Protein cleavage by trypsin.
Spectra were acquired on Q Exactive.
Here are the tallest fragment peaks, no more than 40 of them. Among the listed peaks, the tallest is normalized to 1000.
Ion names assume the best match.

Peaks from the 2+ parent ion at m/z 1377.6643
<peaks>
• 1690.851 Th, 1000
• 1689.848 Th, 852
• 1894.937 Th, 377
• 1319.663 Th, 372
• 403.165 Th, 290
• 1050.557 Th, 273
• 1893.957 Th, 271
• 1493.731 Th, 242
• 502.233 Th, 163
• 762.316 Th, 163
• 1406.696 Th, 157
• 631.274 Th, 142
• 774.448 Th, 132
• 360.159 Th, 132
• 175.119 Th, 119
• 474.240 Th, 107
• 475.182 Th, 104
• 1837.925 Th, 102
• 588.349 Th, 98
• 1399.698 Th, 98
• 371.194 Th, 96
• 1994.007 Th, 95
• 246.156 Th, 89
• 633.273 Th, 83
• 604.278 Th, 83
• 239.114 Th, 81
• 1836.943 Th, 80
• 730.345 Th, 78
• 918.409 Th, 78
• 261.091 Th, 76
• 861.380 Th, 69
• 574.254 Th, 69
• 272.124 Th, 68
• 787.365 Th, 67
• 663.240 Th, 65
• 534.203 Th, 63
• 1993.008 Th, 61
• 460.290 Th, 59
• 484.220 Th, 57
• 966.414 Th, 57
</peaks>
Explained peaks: y1+ = 175.119; y2+ = 246.156; y4+ = 460.290; y5+ = 588.349; y7+ = 774.448; y9+ = 1050.557; y12+ = 1319.663; y13+ = 1406.696; y14+ = 1493.731; y16+ = 1689.848; y18+ = 1893.957; y19+ = 1993.008; b4+ = 403.165; b5+ = 502.233; b6+ = 633.273; b7+ = 762.316; b8+ = 861.380; b9+ = 918.409; b5-H2O+ = 484.220; a5+ = 474.240; ME internal = 261.091; GVD internal = 272.124; VME internal = 360.159; GVDV internal = 371.194; y16+ 13C = 1690.851; y19+ 13C = 1994.007
Proposed sequence: MGVDVMEVGFPVSSPGDFESVQTIAR
Confidence: 99%
Modifications: none; Precursor error: +3.6 ppm; Matched intensity: 78%; Cleavages seen: 16 of 25; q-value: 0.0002; Neutral mass: 2753.314 Da; Order taken from the database: M1-D4, P11-V12, P15-D17, F18-E19, S20-V21, T23-I24